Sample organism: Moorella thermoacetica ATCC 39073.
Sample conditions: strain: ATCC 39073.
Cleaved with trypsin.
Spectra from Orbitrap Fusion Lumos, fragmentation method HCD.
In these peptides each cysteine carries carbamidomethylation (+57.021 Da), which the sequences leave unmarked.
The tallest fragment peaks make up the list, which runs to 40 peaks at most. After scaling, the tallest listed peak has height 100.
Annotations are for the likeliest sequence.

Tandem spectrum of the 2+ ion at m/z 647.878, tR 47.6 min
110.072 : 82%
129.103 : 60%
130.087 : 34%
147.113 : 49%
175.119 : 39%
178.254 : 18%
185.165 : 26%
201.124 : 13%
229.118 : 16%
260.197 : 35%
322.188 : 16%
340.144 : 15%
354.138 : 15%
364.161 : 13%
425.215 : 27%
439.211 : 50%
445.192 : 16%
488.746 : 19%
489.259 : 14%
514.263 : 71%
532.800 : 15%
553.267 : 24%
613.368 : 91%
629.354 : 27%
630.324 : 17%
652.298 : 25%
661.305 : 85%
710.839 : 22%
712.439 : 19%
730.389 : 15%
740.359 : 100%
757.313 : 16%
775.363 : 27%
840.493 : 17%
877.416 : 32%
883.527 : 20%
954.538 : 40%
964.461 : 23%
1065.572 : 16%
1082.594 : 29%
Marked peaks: 175.119 -> y1 +R; 613.368 -> y5; 712.439 -> y6 +V; 840.493 -> y7 +Q; 954.538 -> y8 +N; 1082.594 -> y9 +Q; 1065.572 -> y9-NH3; 532.800 -> y9-H2O^2; 185.165 -> a2
Possible peptides:
1. IVQNQVPEVLR, probability 0.99
Mods: none | Molecular formula: C57H99N17O17 | Calculated monoisotopic mass: 1293.7405 Da | Explained intensity: 23% | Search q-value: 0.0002 | Order taken from the database: I1-V2, P7-L10
Probably mixed in: EIRDPEHVETDVEMIK (3+, m/z 647.32): 147.113 -> y1; 260.197 -> y2; 514.263 -> b4; 740.359 -> b6; 877.416 -> b7; 964.461 -> y8